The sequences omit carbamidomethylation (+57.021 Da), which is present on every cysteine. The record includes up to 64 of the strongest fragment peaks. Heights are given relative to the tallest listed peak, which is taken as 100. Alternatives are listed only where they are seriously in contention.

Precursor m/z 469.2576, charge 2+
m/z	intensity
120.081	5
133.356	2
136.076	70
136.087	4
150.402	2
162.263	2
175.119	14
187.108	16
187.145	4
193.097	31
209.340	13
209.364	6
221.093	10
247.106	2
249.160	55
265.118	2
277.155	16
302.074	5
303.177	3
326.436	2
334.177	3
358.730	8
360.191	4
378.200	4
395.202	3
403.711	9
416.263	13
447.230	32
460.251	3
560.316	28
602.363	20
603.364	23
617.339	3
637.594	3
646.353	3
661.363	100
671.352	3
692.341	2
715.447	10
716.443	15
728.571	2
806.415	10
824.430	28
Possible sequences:
#1 IYTLGNTR, 0.99
PTMs: none; Chemical formula: C41H68N12O13; Share of listed intensity explained: 64%; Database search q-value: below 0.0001; Observed mass: 936.501 Da; Residues the ladder does not order: G5-T7
Fragment annotation: {"y6+": 661.363, "imm. Y": 136.076, "a2+": 249.160, "y4+": 447.230, "y5+": 560.316, "y7+": 824.430, "b2+": 277.155, "y1+": 175.119, "y7-H2O+": 806.415, "y7-H2O++": 403.711, "b3+": 378.200, "b3-H2O+": 360.191, "parent-H2O++": 460.251, "int YT": 265.118, "int YT-H2O": 247.106}

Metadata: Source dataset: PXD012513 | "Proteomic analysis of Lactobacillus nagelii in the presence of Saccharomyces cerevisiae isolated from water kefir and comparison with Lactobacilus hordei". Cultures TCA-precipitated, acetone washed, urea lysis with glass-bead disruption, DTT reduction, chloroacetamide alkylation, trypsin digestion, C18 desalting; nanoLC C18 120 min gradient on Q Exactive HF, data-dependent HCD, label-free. Sample details: organism: Liquorilactobacillus hordei; strain: TMW 1.1822; material: whole culture cells; treatment: none (single culture); time: 10 hour; medium: water kefir medium. The proteins had been digested by trypsin. How were the spectra acquired? On Q Exactive HF, using HCD.